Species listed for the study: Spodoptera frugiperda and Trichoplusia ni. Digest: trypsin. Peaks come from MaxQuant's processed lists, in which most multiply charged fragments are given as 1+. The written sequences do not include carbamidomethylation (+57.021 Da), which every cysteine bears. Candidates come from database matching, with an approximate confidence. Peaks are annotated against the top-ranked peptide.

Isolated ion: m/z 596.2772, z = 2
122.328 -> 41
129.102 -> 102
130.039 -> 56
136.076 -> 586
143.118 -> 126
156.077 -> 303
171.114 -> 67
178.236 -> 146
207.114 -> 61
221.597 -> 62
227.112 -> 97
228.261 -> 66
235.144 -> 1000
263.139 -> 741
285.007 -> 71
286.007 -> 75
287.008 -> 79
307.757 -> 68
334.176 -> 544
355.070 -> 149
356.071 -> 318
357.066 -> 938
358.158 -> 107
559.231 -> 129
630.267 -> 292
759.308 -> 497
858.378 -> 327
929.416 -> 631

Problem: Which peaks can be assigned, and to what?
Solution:
  136.076 imm(Y)
  143.118 AV-CO internal
  156.077 y(1)
  171.114 AV internal
  227.112 y(2)
  235.144 a(2)
  263.139 b(2)
  334.176 b(3)
  358.158 y(3)
  559.231 y(5)
  630.267 y(6)
  759.308 y(7)
  858.378 y(8)
  929.416 y(9)

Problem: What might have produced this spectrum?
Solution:
- VYAVEASNMAH (near certain)

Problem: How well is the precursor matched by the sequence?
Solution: Since the calculated m/z is 596.2768, the error works out to +0.7 ppm.

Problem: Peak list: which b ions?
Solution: b2 and b3.

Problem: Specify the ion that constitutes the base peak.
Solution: The ion a(2) accounts for m/z 235.144: the first 2 residues (VY), charge 1+, minus CO.